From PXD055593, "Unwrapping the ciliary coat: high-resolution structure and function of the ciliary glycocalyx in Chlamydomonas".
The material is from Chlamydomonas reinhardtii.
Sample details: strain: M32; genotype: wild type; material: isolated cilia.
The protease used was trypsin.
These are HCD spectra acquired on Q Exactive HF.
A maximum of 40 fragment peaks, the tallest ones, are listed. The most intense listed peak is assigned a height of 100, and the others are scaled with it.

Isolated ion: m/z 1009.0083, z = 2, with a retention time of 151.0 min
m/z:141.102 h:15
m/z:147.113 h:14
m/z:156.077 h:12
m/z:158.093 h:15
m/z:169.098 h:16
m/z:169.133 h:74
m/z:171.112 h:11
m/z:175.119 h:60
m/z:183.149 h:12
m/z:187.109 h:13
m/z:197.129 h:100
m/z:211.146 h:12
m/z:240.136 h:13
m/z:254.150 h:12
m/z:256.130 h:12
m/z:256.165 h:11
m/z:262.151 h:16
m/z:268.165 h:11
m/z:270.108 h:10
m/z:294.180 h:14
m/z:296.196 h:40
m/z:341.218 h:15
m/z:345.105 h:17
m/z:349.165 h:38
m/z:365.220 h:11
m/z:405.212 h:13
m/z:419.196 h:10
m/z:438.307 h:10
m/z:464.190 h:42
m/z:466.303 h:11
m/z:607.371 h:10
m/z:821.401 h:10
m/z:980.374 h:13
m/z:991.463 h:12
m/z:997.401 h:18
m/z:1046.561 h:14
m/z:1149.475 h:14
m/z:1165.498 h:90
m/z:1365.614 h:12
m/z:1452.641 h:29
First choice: VGLPVVSSIPAPYSADDCAR
Confidence in the match: fairly confident, 90%
Modified residues: none
Monoisotopic mass: 2015.9986 Da
Observed mass: 2016.002 Da
Residues whose order the peaks leave open: V1-V5, S8-I9, P10-A11, P12-D16, C18-A19
Peak labels:
158.093	y1-NH3
175.119	y1
268.165	internal-GLP
296.196	internal-PVV
349.165	y3
419.196	internal-APYS
438.307	a5
464.190	y4
466.303	b5
980.374	y9-NH3
997.401	y9
1165.498	y11
1365.614	y13
1452.641	y14